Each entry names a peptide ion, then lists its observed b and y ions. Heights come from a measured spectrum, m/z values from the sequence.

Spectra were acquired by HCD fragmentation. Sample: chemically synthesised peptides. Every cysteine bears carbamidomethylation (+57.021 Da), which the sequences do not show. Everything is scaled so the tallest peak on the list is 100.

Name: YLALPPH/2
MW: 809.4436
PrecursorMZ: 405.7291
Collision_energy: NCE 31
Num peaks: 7
156.08 38 y1
253.13 27 y2
277.15 15 b2
348.19 6 b3
350.18 100 y3
463.27 6 y4
534.30 5 y5

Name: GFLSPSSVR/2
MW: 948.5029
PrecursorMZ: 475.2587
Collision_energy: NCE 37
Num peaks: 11
175.12 18 y1
205.10 40 b2
273.16 29 y5²⁺
274.19 3 y2
318.18 8 b3
361.22 7 y3
405.21 2 b4
448.25 19 y4
545.30 100 y5
632.34 87 y6
745.42 43 y7

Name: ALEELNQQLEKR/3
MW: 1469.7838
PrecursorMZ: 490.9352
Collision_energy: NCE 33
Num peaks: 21
175.12 33 y1
185.13 59 b2
273.17 1 y4²⁺
303.21 30 y2
314.17 5 b3
337.20 2 y5²⁺
401.23 8 y6²⁺
432.26 26 y3
443.21 2 b4
458.25 45 y7²⁺
514.80 56 y8²⁺
545.34 34 y4
579.32 46 y9²⁺
643.84 100 y10²⁺
673.40 33 y5
700.38 8 y11²⁺
801.46 22 y6
915.50 31 y7
926.46 3 b8
1028.58 13 y8
1157.63 2 y9

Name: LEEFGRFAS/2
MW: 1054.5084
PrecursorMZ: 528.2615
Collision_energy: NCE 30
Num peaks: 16
106.05 8 y1
177.09 3 y2
243.13 62 b2
342.68 2 y6²⁺
366.69 1 b6²⁺
372.18 12 b3
440.22 2 b7²⁺
475.74 1 b8²⁺
480.26 3 y4
537.28 28 y5
684.35 43 y6
732.37 3 b6
813.39 100 y7
879.44 3 b7
942.43 27 y8
950.47 1 b8